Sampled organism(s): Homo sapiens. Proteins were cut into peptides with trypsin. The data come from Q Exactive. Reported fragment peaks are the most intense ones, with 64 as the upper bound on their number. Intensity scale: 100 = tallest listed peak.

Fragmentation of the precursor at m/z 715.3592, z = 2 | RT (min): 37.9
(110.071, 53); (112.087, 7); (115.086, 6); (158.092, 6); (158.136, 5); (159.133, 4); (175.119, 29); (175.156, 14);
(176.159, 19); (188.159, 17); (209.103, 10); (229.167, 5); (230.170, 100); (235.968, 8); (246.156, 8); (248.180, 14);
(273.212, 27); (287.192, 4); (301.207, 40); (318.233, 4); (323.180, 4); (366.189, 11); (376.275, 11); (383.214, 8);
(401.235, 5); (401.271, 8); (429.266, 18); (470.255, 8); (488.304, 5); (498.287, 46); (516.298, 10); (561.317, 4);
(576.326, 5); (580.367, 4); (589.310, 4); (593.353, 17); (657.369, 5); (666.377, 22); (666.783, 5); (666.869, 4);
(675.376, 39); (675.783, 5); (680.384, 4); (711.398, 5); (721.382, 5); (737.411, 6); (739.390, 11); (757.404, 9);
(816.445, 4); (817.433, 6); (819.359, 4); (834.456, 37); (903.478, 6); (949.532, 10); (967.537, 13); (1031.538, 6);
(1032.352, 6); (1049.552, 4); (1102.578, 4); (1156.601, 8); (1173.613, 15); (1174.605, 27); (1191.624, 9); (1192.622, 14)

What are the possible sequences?
[TMT6plex]-AQS[Phospho]PGSPLHAR 0.99

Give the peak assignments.
ion	m/z
immonium H	110.071
immonium R-NH3	112.087
y_1-NH3+	158.092
y_1+	175.119
internal HA	209.103
cleaved tag	230.170
y_2+	246.156
a_1+	273.212
b_1+	301.207
y_3-NH3+	366.189
y_3+	383.214
a_2+	401.271
b_2+	429.266
b_3-H3PO4+	498.287
y_5-NH3+	576.326
internal PGSPLH	589.310
y_5+	593.353
precursor-H3PO4++	666.377
y_6+	680.384
y_7+	737.411
b_6-H3PO4+	739.390
y_8-H2O+	816.445
y_8-NH3+	817.433
b_6-H2O+	819.359
y_8+	834.456
y_9-H3PO4+	903.478
b_8-H3PO4+	949.532
y_10-H3PO4+	1031.538

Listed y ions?
y1, y2, y3, y5, y6, y7 and y8.